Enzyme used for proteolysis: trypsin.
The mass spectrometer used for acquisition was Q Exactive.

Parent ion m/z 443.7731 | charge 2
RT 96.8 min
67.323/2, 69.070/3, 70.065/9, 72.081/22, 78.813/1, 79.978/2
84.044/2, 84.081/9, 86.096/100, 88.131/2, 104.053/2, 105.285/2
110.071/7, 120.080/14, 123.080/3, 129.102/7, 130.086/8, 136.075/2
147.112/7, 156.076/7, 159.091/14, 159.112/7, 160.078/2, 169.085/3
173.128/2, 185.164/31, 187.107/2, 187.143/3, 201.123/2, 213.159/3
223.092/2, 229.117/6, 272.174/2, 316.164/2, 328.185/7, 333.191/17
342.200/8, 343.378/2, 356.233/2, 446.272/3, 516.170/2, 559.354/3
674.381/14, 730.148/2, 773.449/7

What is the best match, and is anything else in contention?
IVDLLWK (firm, 99%)

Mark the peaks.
[(86.096, "immonium L/I"), (185.164, "a2"), (72.081, "immonium V"), (333.191, "y2"), (159.091, "immonium W"), (674.381, "y5"), (84.081, "immonium K-NH3"), (130.086, "y1-NH3"), (342.200, "DLL internal"), (147.112, "y1"), (129.102, "y1-H2O"), (328.185, "b3"), (773.449, "y6"), (229.117, "DL internal"), (446.272, "y3"), (559.354, "y4"), (213.159, "b2"), (316.164, "y2-NH3"), (201.123, "DL-CO internal")]

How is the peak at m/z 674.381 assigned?
The ion at m/z 674.381 is y5, corresponding to the last 5 residues (DLLWK), charge 1+.

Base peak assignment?
The peak at m/z 86.096 is assigned to immonium L/I, which represents the immonium ion of leucine or isoleucine.

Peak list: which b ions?
b2 and b3.